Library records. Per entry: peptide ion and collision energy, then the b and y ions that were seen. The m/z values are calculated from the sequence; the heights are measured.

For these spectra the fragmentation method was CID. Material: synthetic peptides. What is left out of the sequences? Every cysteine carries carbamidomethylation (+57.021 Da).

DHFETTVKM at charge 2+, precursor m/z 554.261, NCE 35
<pre>
150.058 <1> [y1]
253.093 <83> [b2]
265.106 <1> [b4^2+]
278.153 <39> [y2]
290.162 <1> [y5^2+]
366.153 <1> [b6^2+]
377.222 <7> [y3]
400.162 <28> [b3]
415.688 <1> [b7^2+]
478.269 <9> [y4]
479.735 <19> [b8^2+]
496.747 <62> [y8^2+]
529.204 <16> [b4]
579.317 <19> [y5]
630.252 <8> [b5]
708.360 <33> [y6]
731.299 <17> [b6]
830.368 <58> [b7]
855.428 <100> [y7]
958.463 <12> [b8]
</pre>

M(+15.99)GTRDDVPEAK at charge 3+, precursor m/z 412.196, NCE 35
<pre>
147.113 <23> [y1]
205.064 <4> [b2]
218.150 <57> [y2]
222.626 <38> [y4^2+]
231.610 <3> [b4^2+]
272.160 <3> [y5^2+]
289.124 <4> [b5^2+]
306.112 <3> [b3]
346.637 <17> [b6^2+]
347.193 <11> [y3]
387.187 <37> [y7^2+]
396.171 <56> [b7^2+]
444.245 <100> [y4]
444.698 <100> [b8^2+]
462.213 <3> [b4]
465.238 <7> [y8^2+]
509.219 <40> [b9^2+]
515.762 <18> [y9^2+]
543.314 <10> [y5]
544.273 <42> [y10^2+]
544.737 <42> [b10^2+]
577.240 <2> [b5]
658.341 <4> [y6]
692.267 <8> [b6]
773.368 <5> [y7]
791.335 <20> [b7]
888.388 <1> [b8]
929.469 <1> [y8]
1017.431 <1> [b9]
</pre>

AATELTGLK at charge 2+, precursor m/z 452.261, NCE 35
<pre>
143.081 <10> [b2]
147.113 <5> [y1]
244.129 <6> [b3]
260.197 <2> [y2]
317.218 <14> [y3]
330.700 <1> [y6^2+]
373.172 <21> [b4]
381.224 <100> [y7^2+]
416.742 <5> [y8^2+]
418.266 <15> [y4]
486.256 <8> [b5]
531.350 <20> [y5]
587.304 <9> [b6]
644.325 <3> [b7]
660.393 <19> [y6]
757.409 <16> [b8]
761.440 <90> [y7]
832.477 <2> [y8]
</pre>

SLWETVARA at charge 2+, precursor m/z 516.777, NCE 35
<pre>
201.123 <9> [b2]
246.156 <8> [y2]
259.158 <1> [y5^2+]
317.193 <18> [y3]
387.203 <11> [b3]
416.719 <88> [y7^2+]
472.253 <100> [b8^2+]
516.245 <1> [b4]
617.293 <4> [b5]
646.352 <20> [y6]
716.361 <6> [b6]
787.398 <5> [b7]
832.431 <31> [y7]
943.500 <1> [b8]
945.515 <1> [y8]
</pre>

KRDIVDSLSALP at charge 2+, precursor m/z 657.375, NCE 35
<pre>
229.155 <3> [y2]
285.203 <1> [b2]
300.192 <35> [y3]
364.208 <3> [b6^2+]
387.224 <32> [y4]
400.230 <3> [b3]
464.267 <7> [b8^2+]
500.308 <53> [y5]
507.783 <45> [b9^2+]
513.314 <73> [b4]
543.301 <11> [b10^2+]
587.340 <6> [y6]
593.327 <37> [y11^2+]
599.843 <100> [b11^2+]
612.383 <35> [b5]
702.367 <40> [y7]
727.410 <4> [b6]
801.435 <88> [y8]
814.442 <14> [b7]
914.519 <4> [y9]
927.526 <10> [b8]
1014.558 <3> [b9]
1029.546 <3> [y10]
1085.595 <1> [b10]
1185.647 <56> [y11]
1198.679 <4> [b11]
</pre>

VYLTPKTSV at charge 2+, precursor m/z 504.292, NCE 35
<pre>
205.118 <1> [y2]
263.139 <56> [b2]
266.160 <1> [y5^2+]
306.166 <1> [y3]
351.713 <1> [b6^2+]
373.226 <2> [y7^2+]
376.223 <22> [b3]
402.237 <1> [b7^2+]
434.261 <1> [y4]
445.753 <4> [b8^2+]
454.758 <3> [y8^2+]
477.271 <29> [b4]
531.314 <51> [y5]
574.324 <1> [b5]
632.361 <49> [y6]
702.419 <1> [b6]
745.445 <100> [y7]
803.466 <2> [b7]
890.498 <6> [b8]
908.509 <3> [y8]
</pre>

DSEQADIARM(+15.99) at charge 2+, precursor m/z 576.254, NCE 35
<pre>
166.053 <6> [y1]
203.066 <2> [b2]
311.155 <1> [y5^2+]
322.154 <48> [y2]
332.109 <10> [b3]
346.673 <1> [y6^2+]
393.191 <100> [y3]
410.703 <8> [y7^2+]
460.167 <21> [b4]
475.224 <24> [y8^2+]
493.731 <12> [b9^2+]
506.276 <36> [y4]
518.740 <5> [y9^2+]
531.205 <40> [b5]
621.302 <78> [y5]
646.231 <19> [b6]
692.340 <69> [y6]
759.316 <52> [b7]
820.398 <32> [y7]
830.353 <33> [b8]
949.441 <3> [y8]
986.454 <63> [b9]
1036.473 <1> [y9]
</pre>

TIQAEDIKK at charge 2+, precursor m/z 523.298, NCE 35
<pre>
147.113 <1> [y1]
215.139 <21> [b2]
252.163 <1> [y4^2+]
275.208 <3> [y2]
316.684 <1> [y5^2+]
343.198 <10> [b3]
352.203 <1> [y6^2+]
388.292 <13> [y3]
414.235 <4> [b4]
416.232 <50> [y7^2+]
450.245 <1> [b8^2+]
472.774 <9> [y8^2+]
503.319 <9> [y4]
543.277 <1> [b5]
632.361 <12> [y5]
658.304 <9> [b6]
703.398 <53> [y6]
771.388 <6> [b7]
831.457 <100> [y7]
899.483 <1> [b8]
944.541 <1> [y8]
</pre>

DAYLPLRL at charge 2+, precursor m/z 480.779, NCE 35
<pre>
187.071 <6> [b2]
249.674 <1> [y4^2+]
288.203 <2> [y2]
306.216 <2> [y5^2+]
350.135 <34> [b3]
387.747 <20> [y6^2+]
401.287 <1> [y3]
415.232 <9> [b7^2+]
423.266 <1> [y7^2+]
463.219 <63> [b4]
498.340 <100> [y4]
560.271 <1> [b5]
611.424 <38> [y5]
673.356 <1> [b6]
774.487 <16> [y6]
829.457 <2> [b7]
</pre>

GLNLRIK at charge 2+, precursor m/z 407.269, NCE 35
<pre>
147.113 <9> [y1]
171.113 <18> [b2]
260.197 <8> [y2]
265.195 <1> [y4^2+]
277.674 <1> [b5^2+]
285.156 <9> [b3]
322.216 <66> [y5^2+]
334.216 <1> [b6^2+]
378.758 <16> [y6^2+]
398.240 <9> [b4]
416.298 <21> [y3]
529.382 <35> [y4]
554.341 <18> [b5]
643.425 <100> [y5]
667.425 <30> [b6]
</pre>

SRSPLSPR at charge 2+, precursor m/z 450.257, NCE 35
<pre>
175.119 <30> [y1]
244.140 <30> [b2]
271.158 <1> [b5^2+]
272.172 <26> [y2]
285.174 <10> [y5^2+]
328.690 <16> [y6^2+]
331.172 <21> [b3]
359.204 <18> [y3]
363.201 <6> [b7^2+]
406.741 <17> [y7^2+]
428.225 <34> [b4]
472.288 <15> [y4]
541.309 <24> [b5]
569.341 <73> [y5]
628.341 <60> [b6]
656.373 <100> [y6]
725.394 <12> [b7]
812.474 <1> [y7]
</pre>

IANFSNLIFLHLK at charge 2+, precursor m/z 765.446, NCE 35
<pre>
260.197 <8> [y2]
299.171 <10> [b3]
397.256 <29> [y3]
442.292 <1> [y7^2+]
446.240 <8> [b4]
499.313 <2> [y8^2+]
510.340 <33> [y4]
533.272 <4> [b5]
542.829 <4> [y9^2+]
616.364 <12> [y10^2+]
635.851 <2> [b11^2+]
647.315 <7> [b6]
657.408 <100> [y5]
673.385 <46> [y11^2+]
692.393 <2> [b12^2+]
770.492 <42> [y6]
873.483 <14> [b8]
883.576 <27> [y7]
997.619 <43> [y8]
1020.551 <12> [b9]
1084.651 <79> [y9]
1133.635 <11> [b10]
1231.720 <21> [y10]
1270.694 <18> [b11]
1345.763 <10> [y11]
1383.778 <11> [b12]
1416.800 <1> [y12]
</pre>

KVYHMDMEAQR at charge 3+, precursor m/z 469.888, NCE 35
<pre>
152.092 <1> [y2^2+]
175.119 <5> [y1]
187.611 <1> [y3^2+]
196.121 <1> [b3^2+]
228.171 <1> [b2]
252.132 <1> [y4^2+]
264.650 <6> [b4^2+]
303.178 <8> [y2]
317.652 <5> [y5^2+]
330.170 <5> [b5^2+]
374.215 <42> [y3]
375.166 <10> [y6^2+]
387.684 <42> [b6^2+]
391.234 <1> [b3]
440.686 <16> [y7^2+]
453.204 <16> [b7^2+]
503.257 <43> [y4]
509.216 <43> [y8^2+]
517.725 <12> [b8^2+]
528.293 <32> [b4]
553.244 <7> [b9^2+]
590.747 <54> [y9^2+]
617.273 <6> [b10^2+]
634.298 <45> [y5]
640.282 <100> [y10^2+]
659.333 <2> [b5]
749.325 <39> [y6]
774.360 <3> [b6]
880.365 <11> [y7]
905.401 <1> [b7]
1017.424 <2> [y8]
1034.443 <1> [b8]
1105.480 <1> [b9]
</pre>